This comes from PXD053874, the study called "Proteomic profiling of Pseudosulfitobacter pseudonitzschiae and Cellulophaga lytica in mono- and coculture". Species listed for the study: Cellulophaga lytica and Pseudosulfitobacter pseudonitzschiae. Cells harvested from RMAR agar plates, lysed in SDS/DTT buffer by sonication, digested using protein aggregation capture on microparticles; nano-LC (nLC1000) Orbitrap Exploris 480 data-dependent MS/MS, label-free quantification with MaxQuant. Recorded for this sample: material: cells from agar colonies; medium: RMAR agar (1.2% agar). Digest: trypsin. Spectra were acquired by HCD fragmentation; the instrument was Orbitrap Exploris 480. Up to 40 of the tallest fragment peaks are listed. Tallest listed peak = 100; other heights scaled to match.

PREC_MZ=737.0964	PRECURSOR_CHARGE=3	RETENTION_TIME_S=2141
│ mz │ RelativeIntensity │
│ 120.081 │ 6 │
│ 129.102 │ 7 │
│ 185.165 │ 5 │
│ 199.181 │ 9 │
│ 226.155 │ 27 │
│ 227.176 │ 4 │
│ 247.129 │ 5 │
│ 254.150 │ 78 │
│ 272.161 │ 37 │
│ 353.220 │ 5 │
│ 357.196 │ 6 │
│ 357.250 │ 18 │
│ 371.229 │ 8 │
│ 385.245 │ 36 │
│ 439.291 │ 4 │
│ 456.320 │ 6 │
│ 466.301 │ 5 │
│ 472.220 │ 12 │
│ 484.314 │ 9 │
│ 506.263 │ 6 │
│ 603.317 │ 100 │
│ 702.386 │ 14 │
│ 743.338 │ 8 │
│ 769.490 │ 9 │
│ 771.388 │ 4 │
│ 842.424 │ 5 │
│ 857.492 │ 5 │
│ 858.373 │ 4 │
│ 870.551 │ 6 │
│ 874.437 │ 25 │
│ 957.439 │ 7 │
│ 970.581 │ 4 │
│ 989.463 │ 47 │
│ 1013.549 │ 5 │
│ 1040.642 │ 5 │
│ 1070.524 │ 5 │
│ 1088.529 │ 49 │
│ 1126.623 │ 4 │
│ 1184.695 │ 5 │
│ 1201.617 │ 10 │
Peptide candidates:
  KGPIFSNIILIDEINRAPAK: 90%
Molecular formula: C101H169N27O28 | Theoretical neutral mass: 2208.2630 Da | Precursor mass error: +2.0 ppm | Matched intensity: 11% | Cleavages seen: 5 of 19 | Protein's organism: Cellulophaga lytica | Neutral mass: 2208.267 Da | Residues the ladder does not order: K1-I8, D12-E13, I14-K20
Matched peaks: 385.245 is y7^2, 1013.549 is y9 +DE, 1126.623 is y10 +I, 857.492 is b8, 970.581 is b9 +I, 129.102 is y1-H2O, 120.081 is F immonium